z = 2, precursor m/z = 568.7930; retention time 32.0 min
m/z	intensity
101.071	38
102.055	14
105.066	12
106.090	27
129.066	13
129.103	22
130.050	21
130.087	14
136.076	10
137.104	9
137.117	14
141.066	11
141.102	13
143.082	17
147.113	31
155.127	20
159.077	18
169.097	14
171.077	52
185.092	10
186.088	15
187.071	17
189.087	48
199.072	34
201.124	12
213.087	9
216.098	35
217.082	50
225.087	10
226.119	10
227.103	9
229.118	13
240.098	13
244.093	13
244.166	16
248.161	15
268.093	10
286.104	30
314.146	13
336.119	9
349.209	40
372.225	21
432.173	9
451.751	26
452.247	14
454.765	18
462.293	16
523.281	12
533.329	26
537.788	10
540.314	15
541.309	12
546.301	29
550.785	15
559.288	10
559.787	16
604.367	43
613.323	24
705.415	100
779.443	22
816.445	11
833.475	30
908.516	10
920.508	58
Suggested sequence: N[Deamidated]TSQTAAITTK
Assignment confidence: 0.99
Modifications: deamidation on N1; Molecular formula: C46H81N13O20; Monoisotopic mass: 1135.5721 Da; Mass error: -0.6 ppm; Protein match: Serine/threonine-protein phosphatase 4 regulatory subunit 3A (PPP4R3A, Q6IN85); Residues: 787-797; Organism: Homo sapiens; Measured neutral mass: 1135.571 Da
Fragment matches:
| m/z | ion |
|---|---|
| 101.071 | immonium Q |
| 129.103 | y(1)-H2O |
| 130.087 | y(1)-NH3 |
| 143.082 | internal AA |
| 147.113 | y(1) |
| 189.087 | a(2) |
| 199.072 | b(2)-H2O |
| 216.098 | internal SQ |
| 217.082 | b(2) |
| 248.161 | y(2) |
| 286.104 | b(3)-H2O |
| 349.209 | y(3) |
| 432.173 | b(4) |
| 451.751 | y(9)-H2O(2+) |
| 452.247 | y(9)-NH3(2+) |
| 462.293 | y(4) |
| 533.329 | y(5) |
| 559.787 | precursor-H2O(2+) |
| 604.367 | y(6) |
| 705.415 | y(7) |
| 816.445 | y(8)-NH3 |
| 833.475 | y(8) |
| 920.508 | y(9) |

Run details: Source organism: Homo sapiens. Conditions of this sample: material: cells; strain: 143B.TK- and its rho0 derivative (mixed); method: SILAC labelling, Q Exactive; silac mix: rho0 cells versus parental 143B.TK- cells. Digestion protease: trypsin. These are HCD spectra.